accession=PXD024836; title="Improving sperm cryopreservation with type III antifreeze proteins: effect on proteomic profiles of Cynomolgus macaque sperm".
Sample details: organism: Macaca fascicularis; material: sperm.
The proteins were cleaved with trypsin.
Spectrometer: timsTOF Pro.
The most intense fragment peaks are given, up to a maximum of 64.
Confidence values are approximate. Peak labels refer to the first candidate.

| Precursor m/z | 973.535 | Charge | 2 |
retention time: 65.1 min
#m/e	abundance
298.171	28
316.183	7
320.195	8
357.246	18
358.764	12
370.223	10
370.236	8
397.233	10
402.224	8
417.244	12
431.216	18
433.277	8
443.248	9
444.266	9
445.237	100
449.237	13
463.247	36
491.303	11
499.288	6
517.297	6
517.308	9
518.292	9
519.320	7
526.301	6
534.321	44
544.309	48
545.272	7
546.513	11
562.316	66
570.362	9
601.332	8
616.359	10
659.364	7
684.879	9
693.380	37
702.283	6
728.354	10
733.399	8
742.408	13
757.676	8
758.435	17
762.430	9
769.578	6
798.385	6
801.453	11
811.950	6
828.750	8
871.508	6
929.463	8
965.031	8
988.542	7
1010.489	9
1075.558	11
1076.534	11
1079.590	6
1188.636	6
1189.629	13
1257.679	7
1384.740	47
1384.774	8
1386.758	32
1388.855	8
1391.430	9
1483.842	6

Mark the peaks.
m/z 357.246: y3+
m/z 570.362: y5+
m/z 988.542: y9+
m/z 1075.558: y10+
m/z 1188.636: y11+
m/z 1384.774: y13+
m/z 1483.842: y14+
m/z 742.408: y14++
m/z 316.183: b3+
m/z 463.247: b4+
m/z 562.316: b5+
m/z 659.364: b6+
m/z 758.435: b7+
m/z 871.508: b8+
m/z 733.399: y14-H2O++
m/z 298.171: b3-H2O+
m/z 445.237: b4-H2O+
m/z 544.309: b5-H2O+
m/z 1257.679: b12-H2O+
m/z 534.321: a5+
m/z 965.031: p-NH3++

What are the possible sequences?
TLTFVPVISTSETNVPLK (high)